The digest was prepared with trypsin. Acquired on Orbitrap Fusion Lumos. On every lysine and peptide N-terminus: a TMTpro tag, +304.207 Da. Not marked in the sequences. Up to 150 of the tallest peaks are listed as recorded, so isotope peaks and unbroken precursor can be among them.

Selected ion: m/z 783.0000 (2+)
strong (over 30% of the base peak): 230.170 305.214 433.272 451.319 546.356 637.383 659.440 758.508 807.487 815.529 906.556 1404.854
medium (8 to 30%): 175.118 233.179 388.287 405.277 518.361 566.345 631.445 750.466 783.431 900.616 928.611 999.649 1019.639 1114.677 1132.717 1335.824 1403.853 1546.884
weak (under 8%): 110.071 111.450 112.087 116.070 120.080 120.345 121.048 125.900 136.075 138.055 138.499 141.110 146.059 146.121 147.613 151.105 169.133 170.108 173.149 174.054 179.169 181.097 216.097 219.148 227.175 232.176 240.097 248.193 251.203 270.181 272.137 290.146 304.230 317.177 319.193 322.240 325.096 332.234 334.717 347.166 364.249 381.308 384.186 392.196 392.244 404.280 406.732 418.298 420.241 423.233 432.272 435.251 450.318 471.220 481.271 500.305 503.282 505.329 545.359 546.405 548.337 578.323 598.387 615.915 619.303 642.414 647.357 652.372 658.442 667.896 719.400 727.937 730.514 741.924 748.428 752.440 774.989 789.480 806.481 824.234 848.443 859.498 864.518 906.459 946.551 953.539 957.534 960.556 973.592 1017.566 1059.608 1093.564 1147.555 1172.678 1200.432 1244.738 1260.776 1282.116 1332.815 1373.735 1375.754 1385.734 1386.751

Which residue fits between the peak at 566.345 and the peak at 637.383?
They sit 71.038 apart, and that matches alanine (A) (residue mass 71.037).

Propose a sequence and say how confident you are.
QLLVGLADK - 0.99

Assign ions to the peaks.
{"451.319": "y1", "566.345": "y2", "637.383": "y3", "750.466": "y4", "807.487": "y5", "906.556": "y6", "1019.639": "y7", "1132.717": "y8", "433.272": "b1", "546.356": "b2", "659.440": "b3", "758.508": "b4", "815.529": "b5", "928.611": "b6", "999.649": "b7", "1114.677": "b8", "548.337": "y2-H2O", "789.480": "y5-H2O", "642.414": "b3-NH3", "405.277": "a1", "518.361": "a2", "631.445": "a3", "730.514": "a4", "900.616": "a6", "227.175": "int LL", "270.181": "int LVG", "305.214": "tag ion"}

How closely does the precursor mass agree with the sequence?
A theoretical m/z of 782.9995 puts the error at +0.6 ppm.

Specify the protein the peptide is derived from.
Sorting nexin-30 (Snx30, Q8CE50), residues 403 to 411.

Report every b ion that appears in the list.
b1, b2, b3, b4, b5, b6, b7 and b8.

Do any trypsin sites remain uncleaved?
Zero missed sites.